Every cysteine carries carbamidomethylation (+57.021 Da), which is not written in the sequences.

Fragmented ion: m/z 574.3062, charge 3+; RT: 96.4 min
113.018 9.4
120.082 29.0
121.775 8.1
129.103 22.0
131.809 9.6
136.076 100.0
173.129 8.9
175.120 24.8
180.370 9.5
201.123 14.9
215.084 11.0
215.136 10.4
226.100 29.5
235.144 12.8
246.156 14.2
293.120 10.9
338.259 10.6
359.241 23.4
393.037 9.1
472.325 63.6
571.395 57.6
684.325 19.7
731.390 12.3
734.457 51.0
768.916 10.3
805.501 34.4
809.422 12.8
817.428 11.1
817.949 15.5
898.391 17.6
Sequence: APSAEVEMTAYVLLAR
Reliability: secure
Monoisotopic mass: 1719.8866 Da | Error: +5.9 ppm | Explained intensity: 60% | Bonds covered: 8 of 15 | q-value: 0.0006 | Protein: Alpha-2-macroglobulin-like (LOC110091340, A0ABM5FGL5) | Protein's organism: Pogona vitticeps | Precursor neutral mass: 1719.897 Da | Stretches of unproven order: A1-E7, M8-T9
Ions assigned:
113.018 9.4 = unknown
120.082 29.0 = unknown
121.775 8.1 = unknown
129.103 22.0 = unknown
131.809 9.6 = unknown
136.076 100.0 = imm. Y
173.129 8.9 = unknown
175.120 24.8 = y1
180.370 9.5 = unknown
201.123 14.9 = unknown
215.084 11.0 = unknown
215.136 10.4 = unknown
226.100 29.5 = unknown
235.144 12.8 = unknown
246.156 14.2 = y2
293.120 10.9 = unknown
338.259 10.6 = unknown
359.241 23.4 = y3
393.037 9.1 = unknown
472.325 63.6 = y4
571.395 57.6 = y5
684.325 19.7 = b7
731.390 12.3 = unknown
734.457 51.0 = y6
768.916 10.3 = unknown
805.501 34.4 = y7
809.422 12.8 = unknown
817.428 11.1 = unknown
817.949 15.5 = unknown
898.391 17.6 = b9-H2O

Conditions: Species in the dataset: Anolis carolinensis and Pogona vitticeps. Conditions of this sample: material: back skin. enzyme=trypsin. Spectra were acquired by HCD fragmentation; the instrument was Orbitrap Exploris 480.